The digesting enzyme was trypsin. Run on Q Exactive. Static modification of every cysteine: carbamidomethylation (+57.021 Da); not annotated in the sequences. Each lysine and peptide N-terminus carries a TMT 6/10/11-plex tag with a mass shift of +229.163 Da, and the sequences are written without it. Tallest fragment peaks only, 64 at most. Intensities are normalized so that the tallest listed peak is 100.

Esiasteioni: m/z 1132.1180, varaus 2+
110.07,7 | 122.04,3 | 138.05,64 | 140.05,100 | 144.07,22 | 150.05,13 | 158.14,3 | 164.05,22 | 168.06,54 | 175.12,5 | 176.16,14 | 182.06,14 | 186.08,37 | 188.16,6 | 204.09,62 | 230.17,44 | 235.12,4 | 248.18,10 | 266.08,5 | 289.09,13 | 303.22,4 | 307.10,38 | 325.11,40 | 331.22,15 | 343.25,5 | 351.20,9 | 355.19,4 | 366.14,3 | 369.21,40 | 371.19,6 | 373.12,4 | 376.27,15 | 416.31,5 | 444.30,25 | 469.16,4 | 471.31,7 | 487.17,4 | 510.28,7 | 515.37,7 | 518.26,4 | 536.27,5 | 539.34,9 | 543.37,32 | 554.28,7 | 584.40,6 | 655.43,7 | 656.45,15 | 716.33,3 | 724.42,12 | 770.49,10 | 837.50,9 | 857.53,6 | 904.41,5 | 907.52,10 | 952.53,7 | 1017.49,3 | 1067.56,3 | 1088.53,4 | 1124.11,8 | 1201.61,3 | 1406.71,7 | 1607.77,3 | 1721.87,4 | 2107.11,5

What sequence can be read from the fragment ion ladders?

The precursor has m/z 1132.1180 and charge 2+, which gives a neutral mass of 2262.221 Da.

y ions: C-terminus first, starting mass water plus a proton (19.018):
y1 376.27: +357.25 = K(+229.16)
y2 539.34: +163.07 = Y
y4 724.42: +185.08 = a gap that could be A + N, or G + Q
y5 837.50: +113.08 = L/I
y6 952.53: +115.03 = D
y7 1067.56: +115.03 = D
y(n) 1406.71: +339.15 = an unresolved gap
y(n) 1607.77: +201.06 = a gap that could be N + S
Difference between MH+ and the last y ion: 655.46 = an unresolved gap

b ladder (N-terminus first), start = proton (1.007):
b1 331.22: +330.21 = T with the terminal +229.16
b2 444.30: +113.08 = L/I
b3 543.37: +99.07 = V
b4 656.45: +113.08 = L/I
b5 770.49: +114.04 = N
b6 857.53: +87.04 = S

So far the sequence reads TLVLNS<339.15>DDL<185.08>YK, with masses in place of the unread parts. Each L may be isoleucine.

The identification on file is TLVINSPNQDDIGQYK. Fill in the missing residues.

339.15: PNQ, 339.154 by calculation
185.08: GQ, 185.080 by calculation
Its calculated mass is 2262.226 Da, and the precursor gives 2262.221.

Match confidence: high
Assignments: whole tag at 230.17 | a1+ at 303.22 | b1+ at 331.22 | y1+ at 376.27 | a2+ at 416.31 | b2+ at 444.30 | a3+ at 515.37 | y2+ at 539.34 | b3+ at 543.37 | b4+ at 656.45 | y4+ at 724.42 | b5+ at 770.49 | y5+ at 837.50 | b6+ at 857.53 | y6+ at 952.53 | y7+ at 1067.56 | y10+ at 1406.71 | y12+ at 1607.77